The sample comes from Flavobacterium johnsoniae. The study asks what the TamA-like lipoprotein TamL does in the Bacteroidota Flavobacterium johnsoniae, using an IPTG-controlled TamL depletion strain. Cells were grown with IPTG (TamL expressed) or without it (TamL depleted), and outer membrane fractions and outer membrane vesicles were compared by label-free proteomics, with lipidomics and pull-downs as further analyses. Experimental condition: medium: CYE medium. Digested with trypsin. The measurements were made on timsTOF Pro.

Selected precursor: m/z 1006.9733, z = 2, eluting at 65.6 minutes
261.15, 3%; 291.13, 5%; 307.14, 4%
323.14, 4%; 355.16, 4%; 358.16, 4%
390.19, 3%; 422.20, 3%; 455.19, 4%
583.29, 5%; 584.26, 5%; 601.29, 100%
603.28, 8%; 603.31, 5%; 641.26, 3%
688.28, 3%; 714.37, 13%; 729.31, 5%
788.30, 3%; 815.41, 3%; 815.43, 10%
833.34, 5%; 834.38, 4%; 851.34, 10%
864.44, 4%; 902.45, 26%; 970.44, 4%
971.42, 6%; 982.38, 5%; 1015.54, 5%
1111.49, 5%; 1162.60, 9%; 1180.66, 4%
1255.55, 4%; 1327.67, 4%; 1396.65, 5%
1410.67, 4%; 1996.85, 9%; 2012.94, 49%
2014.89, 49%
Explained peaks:
m/z 261.15: y2
m/z 358.16: b3
m/z 390.19: y3
m/z 455.19: int. PNEN
m/z 583.29: y5-H2O
m/z 584.26: y5-NH3
m/z 601.29: y5
m/z 688.28: b6
m/z 714.37: y6
m/z 815.43: y7
m/z 833.34: b7-H2O
m/z 851.34: b7
m/z 902.45: y8
m/z 1015.54: y9
m/z 1111.49: b9
m/z 1162.60: y10
m/z 2012.94: precursor
Best match: EVEESNYFLSTIPNENK [0.99]
Calculated mass: 2011.9375 Da
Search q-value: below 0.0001
Protein: Uncharacterized protein (SAMN05444388_10758, A0A1M5QJ93)
Protein's organism: Flavobacterium johnsoniae
Precursor neutral mass: 2011.932 Da